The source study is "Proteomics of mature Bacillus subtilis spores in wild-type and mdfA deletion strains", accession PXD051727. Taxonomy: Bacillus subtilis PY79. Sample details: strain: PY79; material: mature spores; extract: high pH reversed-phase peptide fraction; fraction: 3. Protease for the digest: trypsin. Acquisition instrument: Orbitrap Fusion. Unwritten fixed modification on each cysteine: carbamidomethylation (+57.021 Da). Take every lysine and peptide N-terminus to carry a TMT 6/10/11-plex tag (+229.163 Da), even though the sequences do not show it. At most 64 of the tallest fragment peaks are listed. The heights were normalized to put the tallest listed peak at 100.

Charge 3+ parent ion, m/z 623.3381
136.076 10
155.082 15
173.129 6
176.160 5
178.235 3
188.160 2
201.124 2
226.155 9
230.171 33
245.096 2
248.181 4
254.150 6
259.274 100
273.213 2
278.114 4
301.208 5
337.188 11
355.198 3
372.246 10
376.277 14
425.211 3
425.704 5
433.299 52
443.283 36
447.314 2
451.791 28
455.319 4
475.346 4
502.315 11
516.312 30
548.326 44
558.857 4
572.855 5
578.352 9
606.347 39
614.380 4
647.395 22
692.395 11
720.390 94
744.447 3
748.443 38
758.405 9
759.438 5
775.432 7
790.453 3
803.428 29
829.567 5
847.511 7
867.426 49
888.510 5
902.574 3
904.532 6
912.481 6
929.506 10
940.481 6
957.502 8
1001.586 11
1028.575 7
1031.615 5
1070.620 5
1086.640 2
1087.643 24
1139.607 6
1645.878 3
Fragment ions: y1 +K at 376.28, y2 +G at 433.30, y3 +D at 548.33, y4 +V at 647.40, y5 +T at 748.44, y6 +V at 847.51, y7 +G at 904.53, y8 +P at 1001.59, b1 +A at 301.21, b2 +A at 372.25, b3 +A at 443.28, b4 +Y at 606.35, b5 +N at 720.39, b6 +M[Oxidation] at 867.43, b6-CH4SO at 803.43, b8-CH4SO at 957.50, a1 at 273.21, a4 at 578.35, a5 at 692.40, int(PG) at 155.08, int(VT-CO) at 173.13, int(VT) at 201.12, int(M[Oxidation]P) at 245.10, int(PGV) at 254.15, int(YN) at 278.11, int(PGVT) at 355.20, imm Y at 136.08, cleaved tag at 230.17
Peptide: AAAYNM[Oxidation]PGVTVDGK [99%]
Modifications: oxidation on M6; Molecular formula: C76[13C]8H136N18[15N]2O25S; Calculated mass: 1866.9915 Da; Precursor mass error: +0.5 ppm; Explained intensity: 62%; Bonds covered: 13 of 13; Species: Bacillus subtilis; Residues whose order the peaks leave open: none